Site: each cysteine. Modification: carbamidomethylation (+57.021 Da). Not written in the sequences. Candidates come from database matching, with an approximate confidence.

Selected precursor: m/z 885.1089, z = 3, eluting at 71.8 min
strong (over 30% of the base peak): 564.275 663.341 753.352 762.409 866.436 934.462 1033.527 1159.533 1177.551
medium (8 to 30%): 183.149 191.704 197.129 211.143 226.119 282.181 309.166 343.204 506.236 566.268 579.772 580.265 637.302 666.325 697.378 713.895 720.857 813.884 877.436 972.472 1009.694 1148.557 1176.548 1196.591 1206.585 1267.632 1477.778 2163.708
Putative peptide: QIEEMRGQGFPIAYVGDVVGTGSSR (very strong, 99%)
Formula: C114H181N33O38S
Calculated monoisotopic mass: 2652.2966 Da
Precursor error: +3.1 ppm
Share of listed intensity explained: 73%
Cleavages seen: 12 of 24
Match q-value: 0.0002
Precursor neutral mass: 2652.305 Da
Matched peaks:
mz,ion
183.149,internal-PI-CO
211.143,internal-PI
282.181,internal-PIA
343.204,a3+
506.236,b9-H2O++
564.275,y6+
579.772,b10-H2O++
580.265,b10-NH3++
637.302,b11++
663.341,y7+
720.857,b13-NH3++
762.409,y8+
877.436,y9+
934.462,y10+
972.472,b8+
1033.527,y11+
1148.557,a10+
1159.533,b10-NH3+
1176.548,b10+
1177.551,b10+ iso1
1196.591,y12+
1206.585,y23++
1267.632,y13+
1477.778,y15+

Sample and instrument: Cleavage enzyme: trypsin. The peptide ions were fragmented by HCD; the mass spectrometer was Q Exactive.